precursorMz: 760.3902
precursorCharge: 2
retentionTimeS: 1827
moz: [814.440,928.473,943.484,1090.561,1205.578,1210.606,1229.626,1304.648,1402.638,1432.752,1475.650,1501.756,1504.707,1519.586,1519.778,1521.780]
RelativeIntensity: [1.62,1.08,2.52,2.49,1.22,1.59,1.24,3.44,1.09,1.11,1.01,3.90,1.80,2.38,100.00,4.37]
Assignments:
  814.44 y6
  943.48 y7 +E
  1090.56 y8 +F
  1205.58 y9 +D
  1304.65 y10 +V
  1432.75 y11 +K
  1210.61 b10
  1519.78 precursor
Interpretation: SKVDFEYLDLYK
ID confidence: 90%
Other candidates: none found
Mods: none | Chemical formula: C72H106N14O22 | Theoretical neutral mass: 1518.7606 Da | Protein match: NADP-dependent oxidoreductase domain-containing protein (L914_03186, W2NXY7)

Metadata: The origin of the sample is Phytophthora nicotianae. Peptides were produced with trypsin as the protease. Spectra were acquired on timsTOF Pro.